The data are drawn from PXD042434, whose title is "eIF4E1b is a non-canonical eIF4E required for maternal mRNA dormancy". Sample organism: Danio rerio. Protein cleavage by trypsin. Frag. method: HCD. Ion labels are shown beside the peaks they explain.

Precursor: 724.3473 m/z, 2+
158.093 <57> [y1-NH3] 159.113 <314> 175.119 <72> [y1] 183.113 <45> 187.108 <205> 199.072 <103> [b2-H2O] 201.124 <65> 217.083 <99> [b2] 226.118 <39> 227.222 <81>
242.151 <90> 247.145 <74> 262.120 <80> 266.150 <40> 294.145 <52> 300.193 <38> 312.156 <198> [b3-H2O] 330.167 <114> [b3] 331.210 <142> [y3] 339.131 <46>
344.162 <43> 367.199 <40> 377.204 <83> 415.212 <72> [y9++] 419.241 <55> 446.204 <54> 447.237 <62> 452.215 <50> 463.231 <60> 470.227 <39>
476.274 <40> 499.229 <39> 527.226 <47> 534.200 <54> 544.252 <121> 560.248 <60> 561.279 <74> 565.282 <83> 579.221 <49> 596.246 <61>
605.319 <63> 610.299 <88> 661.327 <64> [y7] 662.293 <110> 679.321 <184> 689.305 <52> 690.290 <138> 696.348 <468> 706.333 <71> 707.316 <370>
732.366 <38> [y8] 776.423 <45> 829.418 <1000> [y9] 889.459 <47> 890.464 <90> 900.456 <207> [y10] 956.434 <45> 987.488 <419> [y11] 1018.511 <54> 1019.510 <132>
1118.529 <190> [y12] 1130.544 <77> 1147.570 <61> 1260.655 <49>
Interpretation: ESLMSAPASAGDVGR (very high, 99%)
Modified residues: none
Formula: C58H98N18O23S
Calculated monoisotopic mass: 1446.6773 Da
Precursor error: +1.9 ppm
Bonds covered: 9 of 14
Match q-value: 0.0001
Protein match: GATOR2 complex protein WDR24 (wdr24, Q7ZVL2)
Location: 351-365
Protein's organism: Danio rerio
Order taken from the database: E1-S2, S9-D12, V13-G14
Probably mixed in: SVLQENGIEVTEK (2+), giving b2 187.11, b3 300.19, y3 377.20, y4 476.27, y5 605.32, y8 889.46, y9 1018.51